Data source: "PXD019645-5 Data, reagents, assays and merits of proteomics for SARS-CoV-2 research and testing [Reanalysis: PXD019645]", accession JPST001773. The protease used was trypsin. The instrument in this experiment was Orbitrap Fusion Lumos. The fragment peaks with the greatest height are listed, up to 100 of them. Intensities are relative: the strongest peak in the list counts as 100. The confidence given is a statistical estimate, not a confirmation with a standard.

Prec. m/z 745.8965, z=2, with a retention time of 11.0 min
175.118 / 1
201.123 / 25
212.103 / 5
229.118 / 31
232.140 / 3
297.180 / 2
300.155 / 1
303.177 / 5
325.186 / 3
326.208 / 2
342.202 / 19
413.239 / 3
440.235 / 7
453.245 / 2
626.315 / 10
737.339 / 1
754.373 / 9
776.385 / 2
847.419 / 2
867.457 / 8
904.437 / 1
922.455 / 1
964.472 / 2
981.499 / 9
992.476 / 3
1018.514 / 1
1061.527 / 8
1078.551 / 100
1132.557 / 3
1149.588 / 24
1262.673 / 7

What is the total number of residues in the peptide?
Residues: 13.

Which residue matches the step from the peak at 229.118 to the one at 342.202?
The gap equals 113.084 and corresponds to leucine or isoleucine (L/I), which has a residue mass of 113.084.

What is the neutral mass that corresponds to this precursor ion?
It is 1489.778 Da, since (m/z − 1.00728) × 2 gives that value.

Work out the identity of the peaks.
175.118 y1 | 232.140 y2 | 303.177 y3 | 440.235 y4 | 626.315 y5 | 754.373 y6 | 867.457 y7 | 981.499 y8 | 1078.551 y9 | 1149.588 y10 | 1262.673 y11 | 229.118 b2 | 342.202 b3 | 413.239 b4 | 737.339 y6-NH3 | 964.472 y8-NH3 | 1061.527 y9-NH3 | 1132.557 y10-NH3 | 201.123 a2 | 212.103 internal PN | 325.186 internal PNL | 453.245 internal PNLQ | 776.385 internal PNLQWH

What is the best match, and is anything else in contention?
DILAPNLQWHAGR
Confidence in the match: high, 99%

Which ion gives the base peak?
That's y9 at m/z 1078.551, in other words the last 9 residues (PNLQWHAGR), charge 1+.

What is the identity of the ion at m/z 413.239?
Assignment for m/z 413.239: b4, i.e. the first 4 residues (DILA), charge 1+.

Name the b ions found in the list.
b2, b3 and b4.